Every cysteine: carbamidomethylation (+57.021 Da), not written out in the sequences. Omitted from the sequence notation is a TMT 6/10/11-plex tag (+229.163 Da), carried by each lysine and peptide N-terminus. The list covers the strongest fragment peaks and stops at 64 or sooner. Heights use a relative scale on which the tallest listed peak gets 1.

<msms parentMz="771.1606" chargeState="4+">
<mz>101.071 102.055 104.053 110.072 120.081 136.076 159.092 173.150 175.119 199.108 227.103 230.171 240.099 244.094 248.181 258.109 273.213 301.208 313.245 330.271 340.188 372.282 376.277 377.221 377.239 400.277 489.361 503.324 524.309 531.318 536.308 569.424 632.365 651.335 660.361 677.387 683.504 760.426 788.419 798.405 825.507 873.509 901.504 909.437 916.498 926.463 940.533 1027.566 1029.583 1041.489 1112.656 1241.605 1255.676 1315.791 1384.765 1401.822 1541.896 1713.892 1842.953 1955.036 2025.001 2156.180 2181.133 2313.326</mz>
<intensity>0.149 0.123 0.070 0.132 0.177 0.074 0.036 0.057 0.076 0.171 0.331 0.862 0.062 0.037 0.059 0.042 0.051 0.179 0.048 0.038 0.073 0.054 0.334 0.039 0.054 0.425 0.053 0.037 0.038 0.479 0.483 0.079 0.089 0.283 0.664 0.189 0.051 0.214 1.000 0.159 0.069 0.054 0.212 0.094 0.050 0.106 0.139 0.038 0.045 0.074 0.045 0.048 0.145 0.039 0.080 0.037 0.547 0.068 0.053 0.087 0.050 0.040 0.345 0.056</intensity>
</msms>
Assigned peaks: 788.419 b5, 230.171 tag ion, 660.361 b4, 536.308 y2, 531.318 b3, 400.277 b2, 2181.133 y14, 376.277 y1, 227.103 int PE, 651.335 y3, 760.426 a5, 901.504 b6, 301.208 b1, 120.081 imm. F, 199.108 int PE-CO, 798.405 y4, 101.071 imm. Q, 940.533 int PEIQKD, 102.055 imm. E, 926.463 y5, 909.437 y5-NH3, 632.365 a4, 1955.036 y12, 1041.489 y6, 340.188 int IPE, 104.053 imm. M, 825.507 int PEIQK, 1713.892 y10, 240.099 int EQ-H2O, 873.509 a6, 372.282 a2, 273.213 a1, 1241.605 y8, 258.109 int EQ, 2156.180 b15, 244.094 int DQ, 503.324 a3
Plausible peptides:
#1 AVMEQIPEIQKDSLDQFDCK (prob. 0.99)
PTMs: only the fixed ones | Theoretical neutral mass: 3080.6131 Da | Error: +0.1 ppm | Backbone bonds with an ion: 15 of 19 | Protein's organism: Homo sapiens | Measured neutral mass: 3080.613 Da

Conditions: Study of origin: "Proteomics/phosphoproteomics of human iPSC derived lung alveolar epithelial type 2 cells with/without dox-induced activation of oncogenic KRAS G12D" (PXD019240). The sample analysed here came from Homo sapiens. Conditions of this sample: strain: iPSC line with NKX2-1 GFP and SFTPC tdTomato reporters; material: iPSC-derived alveolar epithelial type 2 cells; genotype: doxycycline-inducible KRAS G12D in AAVS1; extract: whole proteome; tmt mix: doxycycline vs vehicle. The proteins were cleaved with trypsin. Acquired on Q Exactive HF-X. Peaks come from MaxQuant's processed lists, in which most multiply charged fragments are given as 1+.